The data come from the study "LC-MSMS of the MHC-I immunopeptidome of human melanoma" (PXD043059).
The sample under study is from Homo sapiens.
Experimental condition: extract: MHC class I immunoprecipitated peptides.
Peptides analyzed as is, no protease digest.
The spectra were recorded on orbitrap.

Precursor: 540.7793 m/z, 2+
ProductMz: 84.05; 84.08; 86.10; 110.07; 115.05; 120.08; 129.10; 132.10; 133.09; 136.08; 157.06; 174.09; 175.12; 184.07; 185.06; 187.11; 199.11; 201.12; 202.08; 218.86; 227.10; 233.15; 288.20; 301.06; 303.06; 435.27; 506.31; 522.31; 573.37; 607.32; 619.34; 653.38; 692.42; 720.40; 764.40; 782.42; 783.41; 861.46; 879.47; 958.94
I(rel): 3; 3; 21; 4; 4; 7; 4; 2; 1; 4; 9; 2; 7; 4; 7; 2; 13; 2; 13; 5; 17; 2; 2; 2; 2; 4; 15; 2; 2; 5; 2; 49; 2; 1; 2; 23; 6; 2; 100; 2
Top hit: SNPEFAFLR
Probability: 99%
Molecular formula: C50H73N13O14
Theoretical neutral mass: 1079.5400 Da
Precursor error: +3.7 ppm
Cleavages seen: 7 of 8
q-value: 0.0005
Protein: 1-phosphatidylinositol 4,5-bisphosphate phosphodiesterase gamma-1 (PLCG1, P19174)
Peak identities:
y7 879.47
y5 653.38
y6 782.42
L/I immonium 86.10
int(PE) 227.10
y4 506.31
b2 202.08
int(PE-CO) 199.11
b2-NH3 185.06
F immonium 120.08
y1 175.12
b2-H2O 184.07
y3 435.27
E-H2O immonium 84.05
y6-H2O 764.40
y2 288.20
a2 174.09
y7-H2O 861.46